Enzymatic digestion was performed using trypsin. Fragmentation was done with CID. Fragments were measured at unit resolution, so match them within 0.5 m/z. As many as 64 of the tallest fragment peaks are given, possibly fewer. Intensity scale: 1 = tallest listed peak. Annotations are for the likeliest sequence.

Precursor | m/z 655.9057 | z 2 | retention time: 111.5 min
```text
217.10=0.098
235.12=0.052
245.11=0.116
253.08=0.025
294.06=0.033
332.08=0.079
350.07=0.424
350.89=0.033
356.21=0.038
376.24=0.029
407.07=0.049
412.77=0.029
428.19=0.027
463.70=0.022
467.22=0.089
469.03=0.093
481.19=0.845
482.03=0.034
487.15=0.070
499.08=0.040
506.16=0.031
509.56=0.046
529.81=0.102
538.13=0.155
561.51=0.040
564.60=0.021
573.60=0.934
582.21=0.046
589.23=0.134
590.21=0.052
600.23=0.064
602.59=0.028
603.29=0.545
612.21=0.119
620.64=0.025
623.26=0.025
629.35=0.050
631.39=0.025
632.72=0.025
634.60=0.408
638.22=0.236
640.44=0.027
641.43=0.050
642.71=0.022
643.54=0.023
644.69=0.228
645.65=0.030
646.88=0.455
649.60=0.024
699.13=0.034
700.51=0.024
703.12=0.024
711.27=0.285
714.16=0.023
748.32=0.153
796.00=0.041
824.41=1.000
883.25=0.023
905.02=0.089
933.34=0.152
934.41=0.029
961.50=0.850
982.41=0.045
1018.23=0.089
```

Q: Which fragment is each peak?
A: {"253.08": "y2+", "350.07": "y3+", "487.15": "y4+", "600.23": "y5+", "982.41": "y9+", "428.19": "b2+", "612.21": "b4+", "711.27": "b5+", "824.41": "b6+", "961.50": "b7+", "529.81": "b8++", "603.29": "b9++", "332.08": "y3-H2O+", "469.03": "y4-H2O+", "582.21": "y5-H2O+", "481.19": "b3-H2O+ or b7++", "646.88": "prec-H2O++", "350.89": "y3+ isotope"}

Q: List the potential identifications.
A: [TMT6plex]-VVAIVLHPFS (almost certain)

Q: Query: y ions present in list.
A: y2, y3, y4, y5 and y9.

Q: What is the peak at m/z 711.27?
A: m/z 711.27 is labelled b5+, which refers to the first 5 residues (VVAIV), charge 1+.